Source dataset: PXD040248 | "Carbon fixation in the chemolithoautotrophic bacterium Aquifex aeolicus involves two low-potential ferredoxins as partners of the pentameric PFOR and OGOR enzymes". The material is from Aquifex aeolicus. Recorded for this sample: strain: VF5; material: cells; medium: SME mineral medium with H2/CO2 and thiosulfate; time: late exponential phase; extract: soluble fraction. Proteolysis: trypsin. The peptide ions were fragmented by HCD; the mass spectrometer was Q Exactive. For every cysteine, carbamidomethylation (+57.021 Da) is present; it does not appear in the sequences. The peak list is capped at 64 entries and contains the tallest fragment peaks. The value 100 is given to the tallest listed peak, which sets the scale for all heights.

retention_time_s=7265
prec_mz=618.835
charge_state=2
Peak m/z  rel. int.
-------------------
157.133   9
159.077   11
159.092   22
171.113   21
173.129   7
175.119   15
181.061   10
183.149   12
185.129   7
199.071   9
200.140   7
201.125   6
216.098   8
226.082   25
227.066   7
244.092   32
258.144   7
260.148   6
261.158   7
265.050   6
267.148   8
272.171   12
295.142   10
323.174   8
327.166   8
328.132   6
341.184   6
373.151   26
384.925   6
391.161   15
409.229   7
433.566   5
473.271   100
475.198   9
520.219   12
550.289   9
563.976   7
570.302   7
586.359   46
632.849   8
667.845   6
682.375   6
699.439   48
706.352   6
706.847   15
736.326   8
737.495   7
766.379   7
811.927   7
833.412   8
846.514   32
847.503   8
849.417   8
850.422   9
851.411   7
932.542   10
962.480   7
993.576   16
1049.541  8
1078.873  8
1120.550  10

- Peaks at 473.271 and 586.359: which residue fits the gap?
  Here the gap is 113.088, a match for leucine or isoleucine (L/I) with its residue mass of 113.084.

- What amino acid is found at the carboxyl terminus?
  Lysine (K)

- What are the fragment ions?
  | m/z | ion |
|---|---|
| 473.271 | y5 |
| 586.359 | y6 +I |
| 699.439 | y7 +I |
| 846.514 | y8 +F |
| 993.576 | y9 +F |
| 244.092 | b2 +EN |
| 391.161 | b3 +F |
| 962.480 | b8 |
| 200.140 | y2-18 |
| 201.125 | y2-17 |
| 258.144 | y3-17 |
| 226.082 | b2-18 |
| 227.066 | b2-17 |
| 373.151 | b3-18 |
| 520.219 | b4-18 |
| 216.098 | a2 |
| 159.077 | int TG |
| 261.158 | int FI |
| 267.148 | int FF-28 |
| 295.142 | int FF |
| 327.166 | int PTGA |

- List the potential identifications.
  ENFFIIPTGAK (very high)

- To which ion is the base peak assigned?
  What appears at m/z 473.271 is y5, namely the last 5 residues (PTGAK), charge 1+.

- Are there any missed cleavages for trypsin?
  No.

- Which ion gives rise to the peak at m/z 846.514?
  The ion observed at m/z 846.514 is y8. It represents the last 8 residues (FIIPTGAK), charge 1+.

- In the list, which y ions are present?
  y5, y6, y7, y8 and y9.